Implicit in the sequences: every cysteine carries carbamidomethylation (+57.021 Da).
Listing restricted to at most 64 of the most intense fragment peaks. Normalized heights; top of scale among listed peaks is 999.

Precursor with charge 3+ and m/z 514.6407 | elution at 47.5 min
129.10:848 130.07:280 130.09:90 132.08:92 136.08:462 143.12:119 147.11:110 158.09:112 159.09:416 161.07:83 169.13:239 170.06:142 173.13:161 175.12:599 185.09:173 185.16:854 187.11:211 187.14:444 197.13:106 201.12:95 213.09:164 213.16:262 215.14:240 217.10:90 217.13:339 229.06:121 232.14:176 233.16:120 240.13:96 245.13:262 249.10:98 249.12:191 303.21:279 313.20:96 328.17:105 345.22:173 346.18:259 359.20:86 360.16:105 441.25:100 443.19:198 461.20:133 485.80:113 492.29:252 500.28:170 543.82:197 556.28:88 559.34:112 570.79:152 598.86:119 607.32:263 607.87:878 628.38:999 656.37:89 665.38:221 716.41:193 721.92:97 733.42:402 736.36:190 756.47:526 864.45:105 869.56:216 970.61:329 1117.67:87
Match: VLDPFTIKPLDRK
Reliability: firm, 99%
Also possible: none in contention
Matched intensity: 45%
Cleavages seen: 10 of 12
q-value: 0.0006
Measured neutral mass: 1540.900 Da
Fragment ions:
  129.10 y1-H2O
  130.09 y1-NH3
  147.11 y1
  185.16 a2
  213.16 b2
  303.21 y2
  328.17 internal PFT-H2O
  346.18 internal PFT
  360.16 internal DPF
  461.20 internal DPFT
  485.80 y8 2+
  559.34 y9 2+
  598.86 y10-H2O 2+
  607.87 y10 2+
  628.38 y5
  656.37 y11-H2O 2+
  665.38 y11 2+
  721.92 y12 2+
  756.47 y6
  869.56 y7
  970.61 y8
  1117.67 y9

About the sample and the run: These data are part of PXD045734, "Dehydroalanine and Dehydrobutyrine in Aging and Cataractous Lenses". The biological source of the sample is Homo sapiens. The study quantifies dehydroalanine and dehydrobutyrine modifications on human lens proteins as a function of donor age and age-related nuclear cataract. Lenses from donors of different age groups, with or without cataract, were dissected into regions and fractionated by solubility before label-free proteomics. The sample: material: lens fiber cells; extract: urea-insoluble fraction; lens region: inner nucleus. Protease: trypsin. How were the spectra acquired? On Q Exactive, using HCD.